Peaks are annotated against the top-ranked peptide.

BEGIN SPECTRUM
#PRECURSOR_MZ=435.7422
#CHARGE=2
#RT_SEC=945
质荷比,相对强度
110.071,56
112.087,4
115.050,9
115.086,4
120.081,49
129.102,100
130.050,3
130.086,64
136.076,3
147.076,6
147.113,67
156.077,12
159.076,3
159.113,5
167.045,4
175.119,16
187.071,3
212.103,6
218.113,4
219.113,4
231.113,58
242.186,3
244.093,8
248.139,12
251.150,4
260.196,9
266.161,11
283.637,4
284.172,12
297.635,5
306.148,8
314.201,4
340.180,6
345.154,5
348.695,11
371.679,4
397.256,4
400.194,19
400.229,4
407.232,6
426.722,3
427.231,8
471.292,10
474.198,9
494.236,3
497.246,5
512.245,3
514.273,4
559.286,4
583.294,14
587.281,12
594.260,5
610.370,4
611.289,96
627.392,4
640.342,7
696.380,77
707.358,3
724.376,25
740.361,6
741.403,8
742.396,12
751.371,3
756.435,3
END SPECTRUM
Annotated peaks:
m/z 147.113: y1+
m/z 260.196: y2+
m/z 471.292: y4+
m/z 627.392: y5+
m/z 314.201: y5++
m/z 756.435: y6+
m/z 407.232: y7++
m/z 115.050: b2+
m/z 244.093: b3+
m/z 400.194: b4+
m/z 497.246: b5+
m/z 611.289: b6+
m/z 306.148: b6++
m/z 724.376: b7+
m/z 129.102: y1-H2O+
m/z 130.086: y1-NH3+
m/z 242.186: y2-H2O+
m/z 610.370: y5-NH3+
m/z 594.260: b6-NH3+
m/z 297.635: b6-NH3++
m/z 583.294: a6+
m/z 696.380: a7+
m/z 427.231: parent-NH3++
m/z 112.087: R-NH3 immonium
Proposed sequence: GGERPNLK
Posterior probability: 0.99
Lower-ranked matches: -
Chemical formula: C36H63N13O12 | Error: -2.4 ppm | Matched intensity: 59% | Backbone bonds with an ion: 7 of 7 | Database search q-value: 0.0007 | Termini: one end was not made by the enzyme

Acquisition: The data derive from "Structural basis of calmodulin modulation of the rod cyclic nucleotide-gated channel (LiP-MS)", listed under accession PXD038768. The sample under study is from Bos taurus. Experimental condition: material: rod outer segment membranes. The digest was prepared with trypsin. Run on Orbitrap Exploris 480, fragmented with HCD.